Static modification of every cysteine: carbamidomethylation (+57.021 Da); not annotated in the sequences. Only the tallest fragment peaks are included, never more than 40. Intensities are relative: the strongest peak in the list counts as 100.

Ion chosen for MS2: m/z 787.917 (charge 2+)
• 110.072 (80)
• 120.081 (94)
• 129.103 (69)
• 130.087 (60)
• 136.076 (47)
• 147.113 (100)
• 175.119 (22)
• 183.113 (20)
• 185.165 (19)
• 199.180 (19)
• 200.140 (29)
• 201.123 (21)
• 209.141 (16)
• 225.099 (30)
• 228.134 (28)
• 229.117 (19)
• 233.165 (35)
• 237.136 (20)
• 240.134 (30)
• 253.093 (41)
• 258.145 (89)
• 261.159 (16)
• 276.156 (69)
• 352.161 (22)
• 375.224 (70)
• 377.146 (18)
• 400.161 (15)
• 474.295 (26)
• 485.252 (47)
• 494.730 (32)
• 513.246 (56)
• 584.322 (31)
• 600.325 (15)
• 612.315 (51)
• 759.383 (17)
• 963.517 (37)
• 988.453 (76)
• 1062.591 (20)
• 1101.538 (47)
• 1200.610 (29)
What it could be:
  LFDHVFNDIVVEK | confident
Mods: none | Chemical formula: C74H111N17O21 | Theoretical neutral mass: 1573.8140 Da | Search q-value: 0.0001 | Protein: Dolichyl-diphosphooligosaccharide--protein glycosyltransferase subunit 1 (ribo-1, Q9GZH4) | Position in protein: 338-350 | Species: Caenorhabditis elegans | Precursor neutral mass: 1573.819 Da
Fragment assignments:
110.072	H immonium
120.081	F immonium
129.103	y1-H2O
130.087	y1-NH3
147.113	y1
201.123	int. DI-CO
209.141	int. HV-CO
225.099	int. DH-CO
229.117	int. DI
233.165	a2
237.136	int. HV
253.093	int. DH
258.145	y2-H2O
261.159	b2
276.156	y2
352.161	int. DHV
375.224	y3
377.146	int. FND
400.161	int. FDH
474.295	y4
485.252	a4
494.730	b8 2+
513.246	b4
584.322	a5
600.325	y10 2+
612.315	b5
759.383	b6
963.517	y8
988.453	b8
1062.591	y9
1101.538	b9
1200.610	b10

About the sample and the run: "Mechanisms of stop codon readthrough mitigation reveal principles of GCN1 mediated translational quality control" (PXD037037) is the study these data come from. The study covers Caenorhabditis elegans and Homo sapiens. Enzyme: trypsin. Spectra from Q Exactive HF, fragmentation method HCD.